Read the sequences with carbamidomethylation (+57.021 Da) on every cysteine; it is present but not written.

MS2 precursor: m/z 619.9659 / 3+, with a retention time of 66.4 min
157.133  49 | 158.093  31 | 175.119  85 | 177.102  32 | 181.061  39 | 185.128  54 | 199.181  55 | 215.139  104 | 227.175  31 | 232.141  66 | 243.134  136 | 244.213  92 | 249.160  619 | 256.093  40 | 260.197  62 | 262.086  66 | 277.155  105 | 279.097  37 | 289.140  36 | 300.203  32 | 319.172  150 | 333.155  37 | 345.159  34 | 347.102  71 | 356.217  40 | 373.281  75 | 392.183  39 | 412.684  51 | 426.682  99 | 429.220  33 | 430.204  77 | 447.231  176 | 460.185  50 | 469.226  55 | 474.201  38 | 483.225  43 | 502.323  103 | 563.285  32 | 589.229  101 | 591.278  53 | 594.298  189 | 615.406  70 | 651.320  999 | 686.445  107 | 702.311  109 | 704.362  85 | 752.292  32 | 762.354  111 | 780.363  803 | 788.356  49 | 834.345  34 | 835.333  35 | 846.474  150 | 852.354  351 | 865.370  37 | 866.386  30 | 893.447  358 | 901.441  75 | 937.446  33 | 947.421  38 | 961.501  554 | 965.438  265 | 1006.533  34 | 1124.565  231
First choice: NM[Oxidation]KFDEALLEGFQSGR
Certainty: almost certain, 99%
Mods: oxidation on M2 | Theoretical neutral mass: 1856.8727 Da | Mass error: +1.7 ppm | Backbone bonds with an ion: 10 of 15 | Measured neutral mass: 1856.876 Da
Annotated peaks:
157.133  49 internal AL-CO | 158.093  31 y1-NH3 | 175.119  85 y1 | 177.102  32 n/a | 181.061  39 n/a | 185.128  54 internal AL | 199.181  55 internal LL-CO | 215.139  104 internal LE-CO | 227.175  31 internal LL | 232.141  66 y2 | 243.134  136 internal LE | 244.213  92 n/a | 249.160  619 n/a | 256.093  40 n/a | 260.197  62 n/a | 262.086  66 b2 | 277.155  105 n/a | 279.097  37 n/a | 289.140  36 y5-NH3^2 | 300.203  32 n/a | 319.172  150 y3 | 333.155  37 internal GFQ | 345.159  34 n/a | 347.102  71 n/a | 356.217  40 internal LLE | 373.281  75 n/a | 392.183  39 n/a | 412.684  51 n/a | 426.682  99 b7^2 | 429.220  33 y4-H2O | 430.204  77 y4-NH3 | 447.231  176 y4 | 460.185  50 n/a | 469.226  55 n/a | 474.201  38 n/a | 483.225  43 b8^2 | 502.323  103 n/a | 563.285  32 n/a | 589.229  101 n/a | 591.278  53 n/a | 594.298  189 y5 | 615.406  70 n/a | 651.320  999 y6 | 686.445  107 n/a | 702.311  109 n/a | 704.362  85 n/a | 752.292  32 n/a | 762.354  111 y7-H2O | 780.363  803 y7 | 788.356  49 b7-CH4SO | 834.345  34 b7-H2O | 835.333  35 b7-NH3 | 846.474  150 n/a | 852.354  351 b7 | 865.370  37 n/a | 866.386  30 n/a | 893.447  358 y8 | 901.441  75 b8-CH4SO | 937.446  33 a8 | 947.421  38 b8-H2O | 961.501  554 n/a | 965.438  265 b8 | 1006.533  34 y9 | 1124.565  231 n/a
Likely also present: IYDCAIELIK (2+), giving y2 = 260.197; b2 = 277.155; y3 = 373.281; b3 = 392.183; y4 = 502.323; y5 = 615.406; y6 = 686.445; y7 = 846.474; b7 = 865.370; y8 = 961.501; y9 = 1124.565

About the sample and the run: Species sampled: Entamoeba histolytica HM-1:IMSS. Conditions of this sample: strain: HM-1:IMSS; material: trophozoites; genotype: HA-EhRacM overexpression; treatment: DSP crosslinking; medium: BIS medium; extract: anti-HA co-immunoprecipitation eluate. Protease used: trypsin. Which instrument? Orbitrap Fusion Lumos.